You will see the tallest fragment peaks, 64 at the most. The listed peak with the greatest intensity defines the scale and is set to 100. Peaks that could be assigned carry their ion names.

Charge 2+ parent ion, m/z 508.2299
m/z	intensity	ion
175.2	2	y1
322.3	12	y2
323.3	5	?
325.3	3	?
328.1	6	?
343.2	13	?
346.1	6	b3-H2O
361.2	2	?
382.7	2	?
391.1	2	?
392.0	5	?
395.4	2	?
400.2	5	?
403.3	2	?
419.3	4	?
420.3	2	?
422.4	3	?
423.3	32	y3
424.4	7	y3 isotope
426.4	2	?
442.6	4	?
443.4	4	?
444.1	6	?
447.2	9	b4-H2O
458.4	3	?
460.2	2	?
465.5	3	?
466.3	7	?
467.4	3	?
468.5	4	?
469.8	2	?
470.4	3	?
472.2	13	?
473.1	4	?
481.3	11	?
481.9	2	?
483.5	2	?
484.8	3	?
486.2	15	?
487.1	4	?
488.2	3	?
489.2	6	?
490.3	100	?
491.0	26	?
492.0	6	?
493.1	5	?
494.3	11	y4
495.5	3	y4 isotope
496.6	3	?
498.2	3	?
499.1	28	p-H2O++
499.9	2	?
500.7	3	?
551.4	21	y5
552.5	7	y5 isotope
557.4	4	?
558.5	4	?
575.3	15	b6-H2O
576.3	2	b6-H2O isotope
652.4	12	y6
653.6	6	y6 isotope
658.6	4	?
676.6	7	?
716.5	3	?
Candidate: ESM(ox)TGATFR (almost certain)
Modified residues: oxidation on M3
Mass error: +1.2 ppm
Matched intensity: 34%
Neutral mass: 1014.445 Da

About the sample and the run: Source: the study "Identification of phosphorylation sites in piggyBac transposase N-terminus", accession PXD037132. The biological source of the sample is Homo sapiens. Sample conditions: material: purified piggyBac transposase (excised gel band); extract: in-gel AspN digest. For these measurements the instrument was LTQ Orbitrap Velos. Fragment tolerance: 0.5 m/z.